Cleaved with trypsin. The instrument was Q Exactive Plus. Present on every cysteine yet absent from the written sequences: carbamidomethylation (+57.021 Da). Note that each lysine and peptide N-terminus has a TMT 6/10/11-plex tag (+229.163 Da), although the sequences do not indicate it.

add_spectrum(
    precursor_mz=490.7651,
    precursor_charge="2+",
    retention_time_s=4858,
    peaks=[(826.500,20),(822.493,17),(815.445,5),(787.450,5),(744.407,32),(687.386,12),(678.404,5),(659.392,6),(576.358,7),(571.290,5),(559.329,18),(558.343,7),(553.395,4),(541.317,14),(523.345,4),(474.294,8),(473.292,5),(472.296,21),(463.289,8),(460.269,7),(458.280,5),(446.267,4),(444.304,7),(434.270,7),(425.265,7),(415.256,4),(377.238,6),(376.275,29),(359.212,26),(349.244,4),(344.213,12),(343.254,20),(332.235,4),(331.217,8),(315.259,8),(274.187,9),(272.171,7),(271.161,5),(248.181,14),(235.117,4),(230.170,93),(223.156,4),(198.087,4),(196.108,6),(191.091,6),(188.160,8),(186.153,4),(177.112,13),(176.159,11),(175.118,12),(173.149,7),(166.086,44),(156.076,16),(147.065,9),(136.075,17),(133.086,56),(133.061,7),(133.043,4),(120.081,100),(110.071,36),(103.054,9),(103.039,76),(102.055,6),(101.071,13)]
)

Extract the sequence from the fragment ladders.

The precursor ion (m/z 490.7651, charge 2+) has a neutral mass of 979.516 Da.

The b series is read from the N-terminus and starts from a proton (1.007):
b1 359.212: +358.205 = E with the terminal +229.16
b2 472.296: +113.084 = L/I
b3 559.329: +87.033 = S
b4 687.386: +128.057 = Q
b5 744.407: +57.021 = G
b6 815.445: +71.038 = A
The last b ion falls 147.07 short of MH+ minus water, which corresponds to F

Peptide matched to the spectrum: EISQGAF, computed mass 979.518 Da. The masses do not tell L from I, so that choice is not read from the ladders.

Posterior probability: 0.99
Ions assigned: 101.071 -> imm Q; 102.055 -> imm E; 120.081 -> imm F; 166.086 -> y1; 230.170 -> intact tag; 331.217 -> a1; 359.212 -> b1; 444.304 -> a2; 472.296 -> b2; 541.317 -> b3-H2O; 559.329 -> b3; 659.392 -> a4; 687.386 -> b4; 744.407 -> b5; 787.450 -> a6; 815.445 -> b6